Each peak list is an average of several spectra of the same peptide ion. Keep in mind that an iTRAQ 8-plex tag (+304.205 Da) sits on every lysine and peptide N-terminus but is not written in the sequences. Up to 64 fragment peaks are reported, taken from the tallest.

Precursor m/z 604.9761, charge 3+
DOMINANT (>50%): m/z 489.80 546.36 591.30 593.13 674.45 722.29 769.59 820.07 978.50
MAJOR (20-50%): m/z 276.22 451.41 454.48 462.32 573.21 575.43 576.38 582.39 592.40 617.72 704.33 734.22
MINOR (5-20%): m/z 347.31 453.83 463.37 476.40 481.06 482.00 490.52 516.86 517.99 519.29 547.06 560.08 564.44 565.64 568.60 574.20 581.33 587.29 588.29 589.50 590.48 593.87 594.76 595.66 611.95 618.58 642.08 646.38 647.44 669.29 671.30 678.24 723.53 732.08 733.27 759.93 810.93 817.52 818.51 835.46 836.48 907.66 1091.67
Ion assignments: y2 at 276.22 | y3 at 347.31 | y4 at 476.40 | y5 at 591.30 | y6 at 722.29 | y7 at 835.46 | y8++ at 453.83 | y11++ at 568.60 | b7 at 978.50 | b8 at 1091.67 | b8++ at 546.36 | b9++ at 611.95 | b10++ at 669.29 | b12++ at 769.59 | b13++ at 820.07 | y6-H2O at 704.33 | b5-H2O at 818.51 | y5 isotope at 592.40
Best match: EMLTGAALMDEATR
Assignment confidence: 0.99
Modifications: only the fixed ones
Calculated mass: 1811.9064 Da
Backbone bonds with an ion: 9 of 13
Residues the ladder does not order: E1-L3, T4-A6

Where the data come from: The sample was prepared from Arabidopsis thaliana. The data were collected using CID fragmentation. Low-resolution MS/MS; allow 0.5 m/z on fragment masses.